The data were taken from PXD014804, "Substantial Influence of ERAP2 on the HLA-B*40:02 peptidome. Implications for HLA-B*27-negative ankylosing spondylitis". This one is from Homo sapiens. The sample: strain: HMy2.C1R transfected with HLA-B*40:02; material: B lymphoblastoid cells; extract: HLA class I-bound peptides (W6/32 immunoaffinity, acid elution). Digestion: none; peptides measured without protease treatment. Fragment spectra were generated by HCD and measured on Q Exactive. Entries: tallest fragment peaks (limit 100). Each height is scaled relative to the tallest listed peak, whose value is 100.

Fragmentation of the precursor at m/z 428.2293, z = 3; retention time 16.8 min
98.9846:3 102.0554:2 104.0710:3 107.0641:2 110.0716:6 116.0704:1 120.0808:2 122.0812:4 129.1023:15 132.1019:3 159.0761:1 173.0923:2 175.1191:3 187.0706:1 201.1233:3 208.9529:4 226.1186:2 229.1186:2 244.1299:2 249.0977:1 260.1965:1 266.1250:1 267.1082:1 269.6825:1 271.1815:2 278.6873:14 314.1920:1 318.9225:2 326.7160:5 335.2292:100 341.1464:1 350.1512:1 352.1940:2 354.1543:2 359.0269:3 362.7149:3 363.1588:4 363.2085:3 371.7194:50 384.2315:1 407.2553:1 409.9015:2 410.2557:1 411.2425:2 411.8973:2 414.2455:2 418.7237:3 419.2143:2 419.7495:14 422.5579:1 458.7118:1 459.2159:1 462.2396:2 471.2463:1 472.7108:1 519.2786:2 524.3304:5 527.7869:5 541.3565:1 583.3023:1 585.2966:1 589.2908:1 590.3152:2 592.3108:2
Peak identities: 132.1019 = y1, 260.1965 = y2, 519.2786 = y5, 590.3152 = y6, 527.7869 = y10++, 352.1940 = y10+++, 592.3108 = y11++, 229.1186 = b2, 583.3023 = y11-H2O++, 201.1233 = a2, 422.5579 = parent-NH3+++, 102.0554 = immonium E, 110.0716 = immonium H
Proposed peptide: VEHQAKAGSDKL 90%
Mods: none
Chemical formula: C54H91N17O19
Monoisotopic mass: 1281.6677 Da
Matched intensity: 10%
Cleavages seen: 6 of 11
Neutral mass: 1281.666 Da
Residues the ladder does not order: H3-K6, G8-D10